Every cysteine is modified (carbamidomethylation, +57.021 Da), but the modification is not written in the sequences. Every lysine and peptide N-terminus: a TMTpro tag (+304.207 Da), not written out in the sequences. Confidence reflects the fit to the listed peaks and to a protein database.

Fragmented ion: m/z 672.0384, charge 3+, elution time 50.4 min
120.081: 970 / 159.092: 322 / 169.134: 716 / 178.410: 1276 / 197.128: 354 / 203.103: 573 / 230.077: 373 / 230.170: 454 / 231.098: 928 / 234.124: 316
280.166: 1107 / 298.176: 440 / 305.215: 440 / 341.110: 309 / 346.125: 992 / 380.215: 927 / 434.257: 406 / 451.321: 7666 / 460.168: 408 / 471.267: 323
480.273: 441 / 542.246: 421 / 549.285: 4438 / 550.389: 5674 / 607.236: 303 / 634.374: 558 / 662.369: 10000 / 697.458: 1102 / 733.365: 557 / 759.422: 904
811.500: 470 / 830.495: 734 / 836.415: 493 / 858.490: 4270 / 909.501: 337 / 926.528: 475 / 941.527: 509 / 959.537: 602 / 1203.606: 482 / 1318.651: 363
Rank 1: EDLPVTEDNFVK (near certain, 99%)
Formula: C78[13C]14H146N16[15N]4O29 | Calculated mass: 2013.0916 Da | Error: +0.9 ppm | Backbone bonds with an ion: 11 of 11 | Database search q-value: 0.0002
Fragment ions: b3 (662.37) | y1 (451.32) | y2 (550.39) | b2 (549.29) | b5 (858.49) | PVT-18 internal (280.17) | y3 (697.46) | TED internal (346.13) | Imm-F (120.08) | TE internal (231.10) | b4 (759.42) | a5 (830.50) | PV-28 internal (169.13) | b6 (959.54) | TE-28 internal (203.10) | a3 (634.37) | b6-18 (941.53) | b8 (1203.61) | y5 (926.53) | y4 (811.50) | PVT internal (298.18) | cleaved tag (305.22) | PVTED internal (542.25) | TEDN internal (460.17) | b1 (434.26) | DN internal (230.08) | PV internal (197.13) | y5-17 (909.50)

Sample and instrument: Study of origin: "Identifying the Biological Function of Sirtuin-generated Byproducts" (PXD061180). Species sampled: Homo sapiens. Sample conditions: strain: HCT116; material: cell lysate; extract: soluble fraction after 48-58 °C heat gradient; multiplexed treatments: water control, O-acetyl-ADP-ribose, ADP-ribose, nicotinamide, NAD, AMP (1 mM each). Cleaved with trypsin. The measurements used Orbitrap Fusion Lumos as the mass spectrometer and HCD for fragmentation.